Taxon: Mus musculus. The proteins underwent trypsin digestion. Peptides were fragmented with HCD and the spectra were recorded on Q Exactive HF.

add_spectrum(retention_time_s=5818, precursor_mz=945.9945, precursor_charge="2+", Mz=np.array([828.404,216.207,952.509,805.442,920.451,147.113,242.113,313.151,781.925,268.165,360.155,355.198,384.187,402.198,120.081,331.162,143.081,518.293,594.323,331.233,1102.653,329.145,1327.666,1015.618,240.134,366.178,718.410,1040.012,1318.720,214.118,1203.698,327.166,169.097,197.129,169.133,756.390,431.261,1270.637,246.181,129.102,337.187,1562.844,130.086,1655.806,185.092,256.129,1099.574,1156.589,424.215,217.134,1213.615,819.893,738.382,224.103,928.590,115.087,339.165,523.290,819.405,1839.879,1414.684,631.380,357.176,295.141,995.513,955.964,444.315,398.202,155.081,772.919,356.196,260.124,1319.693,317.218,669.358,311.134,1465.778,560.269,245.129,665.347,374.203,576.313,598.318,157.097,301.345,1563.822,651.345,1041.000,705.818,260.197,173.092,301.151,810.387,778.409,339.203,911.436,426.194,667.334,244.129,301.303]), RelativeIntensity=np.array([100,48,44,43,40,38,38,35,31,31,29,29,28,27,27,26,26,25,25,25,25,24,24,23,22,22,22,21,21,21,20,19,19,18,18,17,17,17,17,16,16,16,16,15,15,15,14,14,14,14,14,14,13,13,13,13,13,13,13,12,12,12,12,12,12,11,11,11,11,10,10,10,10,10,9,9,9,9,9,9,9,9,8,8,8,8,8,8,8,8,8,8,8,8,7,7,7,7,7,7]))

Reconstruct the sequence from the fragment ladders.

A precursor at m/z 945.9945 with charge 2+ means a neutral mass of 1889.974 Da.

From a start of water plus a proton (19.018), the y ions read from the C-terminal end:
y1 147.113: +128.095 = K
y2 260.197: +113.084 = L/I
y3 331.233: +71.036 = A
y4 444.315: +113.082 = L/I
y ion 928.590: +484.275 = residues not identified by this step
y ion 1015.618: +87.028 = S
y ion 1102.653: +87.035 = S
y ion 1203.698: +101.045 = T
y ion 1318.720: +115.022 = D
y ion 1465.778: +147.058 = F
y ion 1562.844: +97.066 = P
Delta (MH+ - last y): 328.14 = residues not identified by this step

b ladder as read from the N-terminus, with a proton (1.007) as the base:
b2 143.081: +142.074 = perhaps A + A
b3 214.118: +71.037 = A
b4 329.145: +115.027 = D
b5 426.194: +97.049 = P

Combined: <gap 142.074>ADPFDTSS<gap 484.275>LALK. These steps give only the mass of each gap. I and L are not distinguished.

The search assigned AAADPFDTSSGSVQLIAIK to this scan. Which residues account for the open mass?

142.074 = AA (calculated 142.074)
484.275 = GSVQL (calculated 484.265)
Its calculated mass is 1889.973 Da, and the precursor gives 1889.974.

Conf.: 0.99
Fragment annotation: 115.087 is a2+, 120.081 is imm F, 129.102 is y1-H2O+, 130.086 is y1-NH3+, 143.081 is b2+, 147.113 is y1+, 214.118 is b3+, 244.129 is internal GSV, 260.197 is y2+, 301.151 is a4+, 311.134 is b4-H2O+, 329.145 is b4+, 331.162 is internal SGSV, 331.233 is y3+, 360.155 is internal DPF, 398.202 is a5+, 426.194 is b5+, 444.315 is y4+, 651.345 is y13-NH3++, 772.919 is y15-H2O++, 781.925 is y15++, 928.590 is y9+, 1015.618 is y10+, 1102.653 is y11+, 1203.698 is y12+, 1318.720 is y13+, 1465.778 is y14+, 1562.844 is y15+